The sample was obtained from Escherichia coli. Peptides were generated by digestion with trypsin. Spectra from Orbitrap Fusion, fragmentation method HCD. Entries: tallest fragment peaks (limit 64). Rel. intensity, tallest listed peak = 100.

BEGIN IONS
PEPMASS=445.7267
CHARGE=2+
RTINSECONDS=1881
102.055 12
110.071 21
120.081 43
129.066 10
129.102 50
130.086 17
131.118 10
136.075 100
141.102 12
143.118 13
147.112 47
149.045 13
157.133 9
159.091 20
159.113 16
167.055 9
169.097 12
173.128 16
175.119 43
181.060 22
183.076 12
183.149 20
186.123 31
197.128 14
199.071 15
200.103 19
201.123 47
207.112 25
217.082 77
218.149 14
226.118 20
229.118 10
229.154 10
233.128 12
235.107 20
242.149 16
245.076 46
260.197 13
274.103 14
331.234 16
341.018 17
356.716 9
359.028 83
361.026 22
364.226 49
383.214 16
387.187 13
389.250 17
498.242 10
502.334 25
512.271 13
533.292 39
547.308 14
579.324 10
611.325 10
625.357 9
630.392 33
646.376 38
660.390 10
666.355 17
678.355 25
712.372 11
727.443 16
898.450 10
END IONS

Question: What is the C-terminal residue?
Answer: Residue: lysine (K).

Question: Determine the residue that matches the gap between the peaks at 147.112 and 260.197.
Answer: The residue matching the gap of 113.085 is leucine or isoleucine (L/I), residue mass 113.084.

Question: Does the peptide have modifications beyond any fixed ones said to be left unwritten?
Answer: No modification to report.

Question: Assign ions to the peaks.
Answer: 147.11 [y1], 260.20 [y2], 331.23 [y3], 533.29 [y5], 646.38 [y6], 245.08 [b2], 129.10 [y1-H2O], 130.09 [y1-NH3], 217.08 [a2], 274.10 [int SDA], 387.19 [int LSDA], 102.06 [imm E]

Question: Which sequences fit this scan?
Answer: DELSDALK (prob. 0.98)
Likely interfering peptide: YPQLTIR, charge 2, m/z 445.76; its peaks: 175.12 [y1], 389.25 [y3], 502.33 [y4], 630.39 [y5], 727.44 [y6]